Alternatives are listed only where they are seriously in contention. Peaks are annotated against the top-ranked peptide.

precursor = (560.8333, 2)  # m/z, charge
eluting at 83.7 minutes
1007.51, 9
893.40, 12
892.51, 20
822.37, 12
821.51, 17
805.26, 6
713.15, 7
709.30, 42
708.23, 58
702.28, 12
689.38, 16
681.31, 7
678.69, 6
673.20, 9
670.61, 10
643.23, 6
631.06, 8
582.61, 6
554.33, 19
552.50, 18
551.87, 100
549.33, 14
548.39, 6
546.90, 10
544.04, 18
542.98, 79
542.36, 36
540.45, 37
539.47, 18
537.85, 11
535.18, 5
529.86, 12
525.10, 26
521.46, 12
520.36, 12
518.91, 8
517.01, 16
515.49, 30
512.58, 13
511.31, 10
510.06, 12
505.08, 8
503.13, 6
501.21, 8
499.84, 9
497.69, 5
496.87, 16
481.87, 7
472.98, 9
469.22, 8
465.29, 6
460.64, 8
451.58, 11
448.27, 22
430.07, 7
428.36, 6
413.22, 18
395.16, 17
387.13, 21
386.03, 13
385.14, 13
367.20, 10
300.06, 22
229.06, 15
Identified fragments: y4 at 448.27 | y6 +FL at 708.23 | y7 +I at 821.51 | y8 +A at 892.51 | y9 +D at 1007.51 | b2 +ID at 229.06 | b3 +A at 300.06 | b4 +I at 413.22 | b6 +FL at 673.20 | b4-18 at 395.16 | a4 at 385.14 | p-18(2+) at 551.87 | y7+i at 822.37 | y8+i at 893.40
Hits:
1. IDAIFLSITK (prob. 99%)
Chemical formula: C53H89N11O15
Theoretical neutral mass: 1119.6540 Da
Backbone bonds with an ion: 5 of 9
Measured neutral mass: 1119.652 Da
Residues the ladder does not order: F5-L6, S7-K10

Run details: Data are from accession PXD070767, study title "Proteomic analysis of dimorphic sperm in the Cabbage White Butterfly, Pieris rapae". Derived from Pieris rapae rapae. Sperm from ejaculatory duct separated by panning in PBS with protease inhibitor, pelleted; tryptic peptides on 50 cm PepMap C18, 240 min gradient, Orbitrap Fusion Lumos DDA positive mode, CID MS2; label-free quantification in Proteome Discoverer 2.4. Conditions of this sample: health: wild-caught adult male. The proteins were cleaved with trypsin. The instrument in this experiment was Orbitrap Fusion Lumos; ions were fragmented by CID. MS2 resolution: low (0.5 m/z tolerance).